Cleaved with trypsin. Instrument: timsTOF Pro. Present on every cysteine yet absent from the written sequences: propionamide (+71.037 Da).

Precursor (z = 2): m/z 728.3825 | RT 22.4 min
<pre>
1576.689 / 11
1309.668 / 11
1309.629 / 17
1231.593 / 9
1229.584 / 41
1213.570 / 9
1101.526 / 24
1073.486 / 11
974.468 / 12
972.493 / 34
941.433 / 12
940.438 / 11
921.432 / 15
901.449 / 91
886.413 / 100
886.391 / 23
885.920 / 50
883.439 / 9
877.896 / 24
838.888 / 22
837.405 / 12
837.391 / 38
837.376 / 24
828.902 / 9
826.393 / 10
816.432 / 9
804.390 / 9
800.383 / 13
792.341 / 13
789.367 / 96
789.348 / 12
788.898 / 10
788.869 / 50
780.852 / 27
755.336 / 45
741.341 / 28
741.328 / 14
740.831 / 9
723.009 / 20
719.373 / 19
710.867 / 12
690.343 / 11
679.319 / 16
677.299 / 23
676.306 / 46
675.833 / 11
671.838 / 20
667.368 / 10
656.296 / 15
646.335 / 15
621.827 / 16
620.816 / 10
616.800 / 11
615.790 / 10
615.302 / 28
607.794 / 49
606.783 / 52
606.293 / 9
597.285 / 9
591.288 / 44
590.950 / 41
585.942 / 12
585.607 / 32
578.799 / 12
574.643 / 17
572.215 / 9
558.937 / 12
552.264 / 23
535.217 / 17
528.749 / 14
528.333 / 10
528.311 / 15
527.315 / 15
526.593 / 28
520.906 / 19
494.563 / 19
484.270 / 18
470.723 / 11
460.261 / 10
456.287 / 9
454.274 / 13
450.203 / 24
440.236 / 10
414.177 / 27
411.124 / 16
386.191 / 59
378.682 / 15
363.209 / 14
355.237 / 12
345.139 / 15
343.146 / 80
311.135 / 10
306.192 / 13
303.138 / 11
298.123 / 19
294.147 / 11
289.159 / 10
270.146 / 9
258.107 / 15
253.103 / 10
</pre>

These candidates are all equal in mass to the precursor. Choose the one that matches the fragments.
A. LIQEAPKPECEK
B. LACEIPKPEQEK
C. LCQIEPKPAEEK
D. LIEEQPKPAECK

It's A: LIQEAPKPECEK.

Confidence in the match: very high, 99%
Assigned peaks: 450.203 y3, 676.306 y5, 804.390 y6, 901.449 y7, 972.493 y8, 1101.526 y9, 1229.584 y10, 615.302 y10^2, 671.838 y11^2, 355.237 b3, 484.270 b4, 1309.629 b11, 883.439 y7-H2O, 606.293 y10-H2O^2, 606.783 y10-NH3^2, 719.373 precursor-H2O^2, 755.336 internal PKPECE